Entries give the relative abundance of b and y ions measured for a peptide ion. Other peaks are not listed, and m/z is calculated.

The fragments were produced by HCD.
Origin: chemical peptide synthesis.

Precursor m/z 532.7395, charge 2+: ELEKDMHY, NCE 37
182.081 47 y1
243.134 21 b2
319.140 100 y2
347.155 6 y5^2
442.203 8 b7^2
450.181 27 y3
565.208 30 y4
615.298 19 b5
693.302 33 y5
746.339 6 b6
822.345 33 y6

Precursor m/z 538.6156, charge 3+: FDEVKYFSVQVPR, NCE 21
250.153 11 y4^2
263.103 38 b2
272.172 19 y2
299.687 14 y5^2
343.203 5 y6^2
371.240 32 y3
392.145 14 b3
465.224 3 b7^2
491.214 8 b4
499.299 100 y4
508.740 8 b8^2
558.274 3 b9^2
562.317 16 y9^2
598.367 16 y5
611.851 19 y10^2
622.303 14 b10^2
676.372 65 y11^2
685.399 16 y6
733.886 49 y12^2
782.372 5 b6
929.440 5 b7
995.531 3 y8
1016.472 22 b8
1115.541 5 b9

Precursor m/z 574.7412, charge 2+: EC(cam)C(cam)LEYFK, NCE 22
147.113 25 y1
290.081 13 b2
294.181 28 y2
430.205 18 y6^2
450.111 3 b3
457.245 100 y3
510.220 10 y7^2
586.287 65 y4
692.238 2 b5
699.371 28 y5
855.301 1 b6
859.402 49 y6
1002.370 2 b7
1019.432 1 y7

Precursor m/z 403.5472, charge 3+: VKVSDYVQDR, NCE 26
175.119 14 y1
209.606 2 y3^2
228.171 3 b2
259.140 4 y4^2
290.146 12 y2
327.239 1 b3
346.684 1 b6^2
414.271 2 b4
418.204 100 y3
517.273 24 y4
529.298 11 b5
555.283 3 y9^2
680.336 3 y5
692.361 31 b6
791.430 1 b7
795.363 2 y6
882.395 2 y7

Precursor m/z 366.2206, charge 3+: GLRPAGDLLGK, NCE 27
147.113 25 y1
159.113 3 y3^2
164.111 5 b3^2
171.113 9 b2
204.134 73 y2
215.655 5 y4^2
248.156 7 b5^2
273.168 2 y5^2
276.666 8 b6^2
317.218 65 y3
327.214 32 b3
334.180 4 b7^2
385.724 5 y8^2
390.722 2 b8^2
424.267 2 b4
430.302 26 y4
463.775 65 y9^2
495.304 11 b5
520.317 5 y10^2
545.329 12 y5
552.325 20 b6
602.351 19 y6
667.352 100 b7
673.388 7 y7
770.441 2 y8
780.436 22 b8

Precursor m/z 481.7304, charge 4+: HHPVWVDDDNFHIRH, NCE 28
156.077 100 y1
236.127 4 b4^2
275.125 26 b2
312.178 7 y2
329.166 10 b5^2
355.198 1 y5^2
372.178 1 b3
378.701 3 b6^2
412.220 4 y6^2
423.199 1 y10^3
425.262 7 y3
469.733 6 y7^2
471.246 24 b4
485.225 3 y11^3
527.247 8 y8^2
550.599 2 y13^3
562.321 6 y4
584.760 40 y9^2
634.294 26 y10^2
657.326 11 b5
709.389 2 y5
727.334 13 y11^2
823.432 2 y6
1168.513 3 y9

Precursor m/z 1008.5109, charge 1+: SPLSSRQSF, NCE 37
185.092 83 b2
298.176 100 b3
385.208 68 b4
624.310 23 y5
628.341 100 b6
843.432 32 b8

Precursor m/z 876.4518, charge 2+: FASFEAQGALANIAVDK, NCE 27
147.113 5 y1
219.113 15 b2
262.140 26 y2
306.145 18 b3
361.208 15 y3
432.245 32 y4
453.213 3 b4
545.329 7 y5
550.309 1 y11^2
582.256 14 b5
585.828 2 y12^2
650.349 1 y13^2
653.293 12 b6
659.372 20 y6
723.883 3 y14^2
730.409 34 y7
767.399 4 y15^2
781.352 11 b7
838.373 4 b8
843.493 34 y8
909.410 6 b9
914.531 21 y9
971.552 100 y10
1022.494 5 b10
1093.531 4 b11
1099.611 46 y11
1170.648 60 y12
1207.574 2 b12
1299.690 26 y13
1320.658 5 b13
1391.695 2 b14
1446.759 6 y14
1490.764 1 b15
1533.791 6 y15

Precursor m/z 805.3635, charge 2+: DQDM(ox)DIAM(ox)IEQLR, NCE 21
175.119 23 y1
244.093 17 b2
288.203 19 y2
359.120 13 b3
416.262 27 y3
506.155 13 b4
545.304 46 y4
621.182 22 b5
626.307 6 y10^2
658.388 29 y5
683.821 27 y11^2
734.266 35 b6
747.850 4 y12^2
876.461 100 y7
952.339 12 b8
989.545 17 y8
1065.423 16 b9
1104.572 19 y9
1194.465 8 b10
1251.607 8 y10
1322.524 5 b11
1366.634 14 y11
1435.608 8 b12

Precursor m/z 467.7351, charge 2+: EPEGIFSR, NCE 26
175.119 5 y1
227.103 1 b2
262.151 26 y2
403.214 8 y7^2
409.219 100 y3
522.303 10 y4
579.325 32 y5
708.367 24 y6

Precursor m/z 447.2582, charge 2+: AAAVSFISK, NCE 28
143.081 71 b2
147.113 16 y1
214.119 39 b3
234.145 28 y2
313.187 5 b4
340.703 3 y6^2
347.229 14 y3
376.221 1 y7^2
494.297 14 y4
581.329 100 y5
680.398 55 y6
751.435 99 y7
822.472 13 y8